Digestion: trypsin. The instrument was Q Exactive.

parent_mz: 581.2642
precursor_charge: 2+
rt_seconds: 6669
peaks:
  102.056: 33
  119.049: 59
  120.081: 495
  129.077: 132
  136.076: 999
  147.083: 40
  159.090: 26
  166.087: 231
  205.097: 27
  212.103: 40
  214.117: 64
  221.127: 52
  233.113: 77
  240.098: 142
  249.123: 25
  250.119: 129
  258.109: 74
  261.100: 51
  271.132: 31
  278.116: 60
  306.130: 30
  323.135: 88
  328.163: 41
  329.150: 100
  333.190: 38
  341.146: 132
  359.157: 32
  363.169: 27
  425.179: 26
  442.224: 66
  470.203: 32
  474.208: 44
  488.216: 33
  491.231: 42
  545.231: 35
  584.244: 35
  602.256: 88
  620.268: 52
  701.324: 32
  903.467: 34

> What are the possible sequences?
EQTFGGVNYF - 0.99

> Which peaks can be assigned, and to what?
136.076 = imm Y, 120.081 = imm F, 166.087 = y1, 240.098 = b2-H2O, 341.146 = b3-H2O, 250.119 = int(NY-CO), 329.150 = y2, 602.256 = b6-H2O, 258.109 = b2, 214.117 = int(VN), 278.116 = int(NY), 620.268 = b6, 221.127 = int(TF-CO), 328.163 = int(GGVN), 545.231 = b5-H2O, 102.056 = a1, 488.216 = b4-H2O, 701.324 = b7-H2O, 359.157 = b3, 205.097 = int(FG), 363.169 = int(TFGG), 425.179 = y3-H2O, 249.123 = int(TF)

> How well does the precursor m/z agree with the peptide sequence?
Error in ppm: 0.0 (calculated m/z 581.2642).